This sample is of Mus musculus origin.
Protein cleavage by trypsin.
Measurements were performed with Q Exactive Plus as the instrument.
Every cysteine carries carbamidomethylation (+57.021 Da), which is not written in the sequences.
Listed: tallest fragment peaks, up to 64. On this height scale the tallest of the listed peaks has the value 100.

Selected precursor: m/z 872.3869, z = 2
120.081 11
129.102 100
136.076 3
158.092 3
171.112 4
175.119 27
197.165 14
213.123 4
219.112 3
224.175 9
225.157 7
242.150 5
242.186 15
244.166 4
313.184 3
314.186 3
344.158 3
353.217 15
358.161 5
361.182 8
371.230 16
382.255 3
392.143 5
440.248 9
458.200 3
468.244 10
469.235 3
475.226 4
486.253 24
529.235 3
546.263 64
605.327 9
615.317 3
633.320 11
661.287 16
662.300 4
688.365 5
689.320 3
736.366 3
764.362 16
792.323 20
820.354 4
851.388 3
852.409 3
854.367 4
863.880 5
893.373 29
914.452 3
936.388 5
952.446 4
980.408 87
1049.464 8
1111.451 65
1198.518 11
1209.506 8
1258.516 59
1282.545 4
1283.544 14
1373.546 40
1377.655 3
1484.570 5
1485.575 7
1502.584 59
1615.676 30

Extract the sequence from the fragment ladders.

The 2+ precursor at m/z 872.3869 corresponds to a neutral mass of 1742.759 Da.

With water plus a proton (19.018) as the starting point, the y ladder from the C-terminus reads:
y1 175.119: +156.101 = R
y? 361.182: +186.063 = perhaps W, or A + D, or E + G (order unknown)
y? 475.226: +114.044 = N
y? 546.263: +71.037 = A
y? 661.287: +115.024 = D
y? 792.323: +131.036 = M
y? 893.373: +101.050 = T
y? 980.408: +87.035 = S
y? 1111.451: +131.043 = M
y? 1258.516: +147.065 = F
y? 1373.546: +115.030 = D
y? 1502.584: +129.038 = E
y? 1615.676: +113.092 = L/I
End of the y ladder to MH+: 128.09 = K

The b ladder begins at 1.007 (a proton) and is read from the N-terminus:
b2 242.186: +241.179 = perhaps K + L/I (order unknown)
b3 371.230: +129.044 = E
b4 486.253: +115.023 = D
b5 633.320: +147.067 = F
b6 764.362: +131.042 = M
b7 851.388: +87.026 = S
b8 952.446: +101.058 = T
b10 1198.518: +246.072 = perhaps D + M (order unknown)

Partial sequence: KLEDFMSTMDAN[186.063 Da]R. Read L as L or I.

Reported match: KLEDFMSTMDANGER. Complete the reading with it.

- GE: calculated 186.064, observed 186.063
Calculated mass 1742.760 Da; observed 1742.759 Da.

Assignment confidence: 0.99
Marked peaks: 120.081 immonium F; 158.092 y1-NH3; 175.119 y1; 224.175 b2-H2O; 225.157 b2-NH3; 242.186 b2; 344.158 y3-NH3; 353.217 b3-H2O; 358.161 internal LED; 361.182 y3; 371.230 b3; 392.143 internal EDF; 458.200 y4-NH3; 468.244 b4-H2O; 469.235 b4-NH3; 475.226 y4; 486.253 b4; 529.235 y5-NH3; 546.263 y5; 605.327 a5; 615.317 b5-H2O; 633.320 b5; 661.287 y6; 736.366 a6; 764.362 b6; 792.323 y7; 851.388 b7; 863.880 precursor-NH3^2; 893.373 y8; 952.446 b8; 980.408 y9; 1111.451 y10; 1198.518 b10; 1258.516 y11; 1373.546 y12; 1484.570 y13-H2O; 1485.575 y13-NH3; 1502.584 y13; 1615.676 y14